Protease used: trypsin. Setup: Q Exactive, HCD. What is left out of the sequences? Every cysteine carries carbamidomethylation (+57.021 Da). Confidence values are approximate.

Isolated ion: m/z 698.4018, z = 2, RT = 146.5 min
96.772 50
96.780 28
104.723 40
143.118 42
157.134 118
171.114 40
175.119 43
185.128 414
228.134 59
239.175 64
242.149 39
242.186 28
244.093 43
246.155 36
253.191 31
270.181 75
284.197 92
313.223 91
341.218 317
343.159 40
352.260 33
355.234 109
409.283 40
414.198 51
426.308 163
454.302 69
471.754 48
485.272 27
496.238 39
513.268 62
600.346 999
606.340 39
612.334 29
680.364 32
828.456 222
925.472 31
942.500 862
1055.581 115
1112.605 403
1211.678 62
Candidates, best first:
- LAVGINEVPSGLAR (confidence 0.99)
Modifications: none
Mass error: +0.6 ppm
Measured neutral mass: 1394.789 Da
Order not fixed by the main ion series: L1-A2, E7-V8, P9-L12
Annotated peaks:
* 175.119 = y1
* 246.155 = y2
* 600.346 = y6
* 828.456 = y8
* 942.500 = y9
* 471.754 = y9++
* 1055.581 = y10
* 1112.605 = y11
* 1211.678 = y12
* 606.340 = y12++
* 185.128 = b2
* 284.197 = b3
* 341.218 = b4
* 454.302 = b5
* 925.472 = y9-NH3
* 680.364 = b7-NH3
* 157.134 = a2
* 313.223 = a4
* 426.308 = a5
* 143.118 = AV-CO internal
* 171.114 = AV internal
* 228.134 = IN internal
* 242.149 = GLA internal
* 244.093 = NE internal
* 270.181 = VGI internal
* 343.159 = NEV internal
* 414.198 = GINE internal